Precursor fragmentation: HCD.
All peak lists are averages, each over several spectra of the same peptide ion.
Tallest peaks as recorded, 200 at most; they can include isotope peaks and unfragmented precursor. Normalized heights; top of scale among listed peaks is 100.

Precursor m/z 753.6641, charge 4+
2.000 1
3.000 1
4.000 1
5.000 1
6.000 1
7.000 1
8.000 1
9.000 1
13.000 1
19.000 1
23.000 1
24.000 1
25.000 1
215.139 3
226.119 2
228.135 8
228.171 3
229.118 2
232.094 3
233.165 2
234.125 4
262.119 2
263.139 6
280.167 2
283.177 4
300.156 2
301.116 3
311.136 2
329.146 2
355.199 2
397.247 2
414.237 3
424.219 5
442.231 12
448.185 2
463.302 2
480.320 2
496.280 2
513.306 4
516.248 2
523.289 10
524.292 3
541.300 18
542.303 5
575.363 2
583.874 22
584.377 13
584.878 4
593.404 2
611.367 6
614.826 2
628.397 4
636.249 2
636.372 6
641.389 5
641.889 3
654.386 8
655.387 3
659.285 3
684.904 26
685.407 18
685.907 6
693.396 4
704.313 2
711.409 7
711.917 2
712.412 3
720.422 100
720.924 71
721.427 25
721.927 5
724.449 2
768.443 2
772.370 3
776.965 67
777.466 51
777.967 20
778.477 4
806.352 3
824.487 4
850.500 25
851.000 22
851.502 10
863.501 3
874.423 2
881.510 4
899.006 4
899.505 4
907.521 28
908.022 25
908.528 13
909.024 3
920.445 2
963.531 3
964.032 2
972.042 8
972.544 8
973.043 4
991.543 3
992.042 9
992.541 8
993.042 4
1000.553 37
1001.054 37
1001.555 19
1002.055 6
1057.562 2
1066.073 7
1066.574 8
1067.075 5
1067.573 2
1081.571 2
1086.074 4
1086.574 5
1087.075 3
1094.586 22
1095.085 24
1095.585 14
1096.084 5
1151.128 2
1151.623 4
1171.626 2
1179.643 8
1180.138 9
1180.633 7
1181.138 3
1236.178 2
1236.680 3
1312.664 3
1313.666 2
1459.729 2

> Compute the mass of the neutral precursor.
3010.627 Da, obtained as 4 × (m/z − 1.00728).

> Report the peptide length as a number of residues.
Number of residues: 29.

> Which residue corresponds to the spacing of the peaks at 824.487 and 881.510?
The difference is 57.023, which corresponds to glycine (G), residue mass 57.021.

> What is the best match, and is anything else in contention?
SGSPLVIGLGMGENFIASDQLALLPVTRR
Estimated confidence: almost certain, 99%

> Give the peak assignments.
720.422 -> y13^2 | 720.924 -> y13^2 13C | 776.965 -> y14^2 | 777.466 -> y14^2 13C | 1001.054 -> y18^2 13C | 1000.553 -> y18^2 | 907.521 -> y16^2 | 684.904 -> y12^2 | 850.500 -> y15^2 | 908.022 -> y16^2 13C | 721.427 -> y13^2 13C2 | 1095.085 -> y20^2 13C | 583.874 -> y10^2 | 851.000 -> y15^2 13C | 1094.586 -> y20^2 | 777.967 -> y14^2 13C2 | 1001.555 -> y18^2 13C2 | 541.300 -> b6 | 685.407 -> y12^2 13C | 1095.585 -> y20^2 13C2 | 908.528 -> y16^2 13C2 | 584.377 -> y10^2 13C | 442.231 -> b5 | 523.289 -> b6-H2O | 851.502 -> y15^2 13C2 | 1180.138 -> y22^2 13C | 992.042 -> y18-NH3^2 | 992.541 -> y18-NH3^2 13C | 654.386 -> b7 | 1066.574 -> y19^2 13C | 1179.643 -> y22^2 | 972.544 -> y17^2 13C | 228.135 -> internal GLG | 972.042 -> y17^2 | 711.409 -> b8 | 1066.073 -> y19^2 | 1180.633 -> y22^2 13C2 | 611.367 -> y5-NH3 | 685.907 -> y12^2 13C2 | 1002.055 -> y18^2 13C3 | 636.372 -> b7-H2O | 721.927 -> y13^2 13C3 | 1086.574 -> y20-NH3^2 13C | 1096.084 -> y20^2 13C3 | 424.219 -> b5-H2O | 641.389 -> y11^2 | 542.303 -> b6 13C | 1067.075 -> y19^2 13C2 | 1086.074 -> y20-NH3^2 | 778.477 -> y14^2 13C3 | 1151.623 -> y21^2 13C | 513.306 -> a6 | 628.397 -> y5 | 899.505 -> y16-NH3^2 13C | 993.042 -> y18-NH3^2 13C2 | 899.006 -> y16-NH3^2 | 973.043 -> y17^2 13C2 | 584.878 -> y10^2 13C2 | 881.510 -> b10 | 234.125 -> internal NF-CO | 693.396 -> b8-H2O | 824.487 -> b9 | 232.094 -> b3 | 641.889 -> y11^2 13C | 909.024 -> y16^2 13C3 | 301.116 -> internal GEN | 963.531 -> y17-NH3^2 | 1312.664 -> b14 | 414.237 -> a5 | 712.412 -> b8 13C | 863.501 -> b10-H2O | 524.292 -> b6-H2O 13C | 1087.075 -> y20-NH3^2 13C2 | 1236.680 -> y23^2 13C | 991.543 -> y18-H2O^2 | 655.387 -> b7 13C | 1181.138 -> y22^2 13C3 | 724.449 -> y6-NH3 | 964.032 -> y17-NH3^2 13C | 1067.573 -> y19^2 13C3 | 1459.729 -> b15 | 1313.666 -> b14 13C | 575.363 -> y10-NH3^2 | 1057.562 -> y19-NH3^2 | 1236.178 -> y23^2 | 262.119 -> internal NF | 311.136 -> b4-H2O | 1151.128 -> y21^2 | 397.247 -> internal SPLV | 480.320 -> internal PLVIG | 329.146 -> b4 | 463.302 -> y8^2 | 593.404 -> internal PLVIGL | 355.199 -> internal GSPL | 448.185 -> internal GENF